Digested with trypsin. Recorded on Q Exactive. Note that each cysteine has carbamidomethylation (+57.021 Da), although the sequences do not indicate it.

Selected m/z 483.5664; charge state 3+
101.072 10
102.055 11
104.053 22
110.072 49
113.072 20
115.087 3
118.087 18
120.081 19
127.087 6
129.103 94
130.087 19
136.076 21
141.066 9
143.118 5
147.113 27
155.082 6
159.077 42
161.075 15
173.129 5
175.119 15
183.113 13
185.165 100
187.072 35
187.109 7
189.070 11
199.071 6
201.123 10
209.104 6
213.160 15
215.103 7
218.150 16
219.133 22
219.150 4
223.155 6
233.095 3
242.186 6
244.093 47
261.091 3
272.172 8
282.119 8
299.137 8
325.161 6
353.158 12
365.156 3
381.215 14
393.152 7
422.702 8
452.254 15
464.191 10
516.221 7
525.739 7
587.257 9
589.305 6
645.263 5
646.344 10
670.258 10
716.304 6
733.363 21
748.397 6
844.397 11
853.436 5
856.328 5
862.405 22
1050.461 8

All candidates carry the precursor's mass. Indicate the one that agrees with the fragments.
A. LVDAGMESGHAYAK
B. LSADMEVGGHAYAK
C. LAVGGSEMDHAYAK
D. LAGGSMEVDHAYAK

A - LVDAGMESGHAYAK.

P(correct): 99%
Ions assigned: 185.165 (a2+), 129.103 (y1-H2O+), 110.072 (immonium H), 244.093 (int. DAG), 159.077 (int. DA-CO), 187.072 (int. DA), 147.113 (y1+), 104.053 (immonium M), 862.405 (y8+), 733.363 (y7+), 136.076 (immonium Y), 130.087 (y1-NH3+), 218.150 (y2+), 161.075 (int. GM-CO), 452.254 (y4+), 213.160 (b2+), 381.215 (y3+), 353.158 (int. SGHA), 844.397 (y8-H2O+), 189.070 (int. GM), 102.055 (immonium E), 201.123 (y2-NH3+), 282.119 (int. SGH), 422.702 (y8-H2O++), 1050.461 (y10+), 525.739 (y10++), 187.109 (int. VD-CO), 215.103 (int. VD), 589.305 (y5+), 209.104 (int. HA), 233.095 (int. ME-CO), 261.091 (int. ME)